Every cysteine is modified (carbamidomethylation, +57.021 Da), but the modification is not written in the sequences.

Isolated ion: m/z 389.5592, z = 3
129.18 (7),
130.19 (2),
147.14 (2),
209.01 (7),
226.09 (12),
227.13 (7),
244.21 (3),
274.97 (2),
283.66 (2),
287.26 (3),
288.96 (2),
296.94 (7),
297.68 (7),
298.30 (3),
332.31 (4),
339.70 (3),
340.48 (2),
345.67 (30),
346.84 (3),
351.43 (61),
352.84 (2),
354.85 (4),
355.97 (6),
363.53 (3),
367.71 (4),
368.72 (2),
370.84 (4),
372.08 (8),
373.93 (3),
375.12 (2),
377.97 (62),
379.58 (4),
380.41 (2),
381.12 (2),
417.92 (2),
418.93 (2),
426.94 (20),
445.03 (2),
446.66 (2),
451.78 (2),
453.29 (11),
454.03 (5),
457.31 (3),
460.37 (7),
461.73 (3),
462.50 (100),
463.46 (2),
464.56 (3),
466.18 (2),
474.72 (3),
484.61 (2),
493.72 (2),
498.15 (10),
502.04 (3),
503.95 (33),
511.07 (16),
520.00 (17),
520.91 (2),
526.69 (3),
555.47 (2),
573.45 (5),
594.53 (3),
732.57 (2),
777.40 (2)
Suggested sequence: DKAAAHLKGGAK, probability 99%
Modifications: none; Chemical formula: C50H87N17O15; Precursor mass error: -0.8 ppm; Matched intensity: 46%; Bonds covered: 8 of 11; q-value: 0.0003; Observed mass: 1165.656 Da
What each peak is:
y1 147.14
y4 332.31
y5 460.37
y6 573.45
y7++ 355.97
y9++ 426.94
y10++ 462.50
y11+++ 351.43
b2 244.21
b5 457.31
b6 594.53
b6++ 297.68
b11++ 511.07
b2-H2O 226.09

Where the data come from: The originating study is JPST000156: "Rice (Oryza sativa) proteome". Sample from Oryza sativa. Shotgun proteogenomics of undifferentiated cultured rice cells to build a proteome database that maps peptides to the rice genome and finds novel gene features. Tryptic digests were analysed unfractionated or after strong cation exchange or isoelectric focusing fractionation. Sample details: material: undifferentiated cultured cells; extract: tryptic digest. The protease here was trypsin. Measurements were performed with LTQ Orbitrap as the instrument. The fragment scans are low resolution (about ±0.5 m/z).